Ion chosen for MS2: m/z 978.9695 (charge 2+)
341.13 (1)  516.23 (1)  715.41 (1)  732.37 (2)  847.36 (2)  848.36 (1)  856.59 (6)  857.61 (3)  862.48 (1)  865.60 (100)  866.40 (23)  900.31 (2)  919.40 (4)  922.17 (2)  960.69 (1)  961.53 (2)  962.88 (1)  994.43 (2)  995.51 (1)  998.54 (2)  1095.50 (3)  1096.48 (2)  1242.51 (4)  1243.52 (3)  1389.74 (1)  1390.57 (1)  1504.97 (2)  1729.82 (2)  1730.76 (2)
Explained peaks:
m/z 516.23: y4
m/z 732.37: y6
m/z 847.36: y7
m/z 994.43: y8
m/z 1095.50: y9
m/z 1242.51: y10
m/z 1729.82: y14
m/z 865.60: y14(2+)
m/z 862.48: b7
m/z 856.59: y14-H2O(2+)
m/z 995.51: y8 isotope
m/z 1096.48: y9 isotope
m/z 1243.52: y10 isotope
m/z 1730.76: y14 isotope
Peptide: NIPQDFFTFDSEEIVR
P(correct): 99%
Mods: none; Calculated mass: 1955.9265 Da; Matched intensity: 74%; Cleavages seen: 7 of 15; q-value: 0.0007; Neutral mass: 1955.924 Da

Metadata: The enzyme used for digestion was trypsin. Instrument and fragmentation method: LTQ Orbitrap Velos, CID. Expect fragment mass errors of up to 0.5 m/z.